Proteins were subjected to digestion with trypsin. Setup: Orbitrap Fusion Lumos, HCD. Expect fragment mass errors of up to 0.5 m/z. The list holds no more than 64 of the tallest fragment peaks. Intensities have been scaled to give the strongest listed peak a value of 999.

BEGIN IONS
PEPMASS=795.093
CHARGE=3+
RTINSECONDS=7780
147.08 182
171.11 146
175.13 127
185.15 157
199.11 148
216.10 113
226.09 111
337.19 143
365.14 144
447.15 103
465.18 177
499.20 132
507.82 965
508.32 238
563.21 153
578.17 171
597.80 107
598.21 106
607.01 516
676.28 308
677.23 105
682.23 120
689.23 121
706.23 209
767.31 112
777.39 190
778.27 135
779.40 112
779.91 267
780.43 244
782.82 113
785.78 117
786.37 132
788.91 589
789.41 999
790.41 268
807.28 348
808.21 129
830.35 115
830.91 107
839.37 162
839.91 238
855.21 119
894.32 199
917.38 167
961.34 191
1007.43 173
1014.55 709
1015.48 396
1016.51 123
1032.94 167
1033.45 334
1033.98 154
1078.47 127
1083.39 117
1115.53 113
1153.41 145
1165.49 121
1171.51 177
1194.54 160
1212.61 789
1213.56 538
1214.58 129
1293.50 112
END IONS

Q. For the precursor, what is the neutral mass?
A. It comes to 2382.257 Da, via (m/z − 1.00728) × 3.

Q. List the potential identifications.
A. TDTM[+15.9949]IQTPGPLPTPQLTSTVLR
Reliability: 99%
Competing matches: -

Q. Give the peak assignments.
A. {"y1": 175.13, "b4-H2O": 447.15, "b4": 465.18, "y9++": 507.82, "b5": 578.17, "y11++": 607.01, "y6": 676.28, "y6 isotope": 677.23, "b6-NH3": 689.23, "b6": 706.23, "y15-H2O++": 779.91, "y15++": 788.91, "y7": 789.41, "y7 isotope": 790.41, "b7": 807.28, "b7 isotope": 808.21, "y16++": 839.91, "y8": 917.38, "b9": 961.34, "y9": 1014.55, "y9 isotope": 1015.48, "y19++": 1033.45, "y10": 1115.53, "b11": 1171.51, "y11": 1212.61, "y11 isotope": 1213.56}

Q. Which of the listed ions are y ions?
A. y1, y6, y7, y8, y9, y10, y11, y15, y16 and y19.

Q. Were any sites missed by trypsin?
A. Zero missed sites.

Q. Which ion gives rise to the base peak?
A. m/z 789.41 is y7: the last 7 residues (LTSTVLR), charge 1+.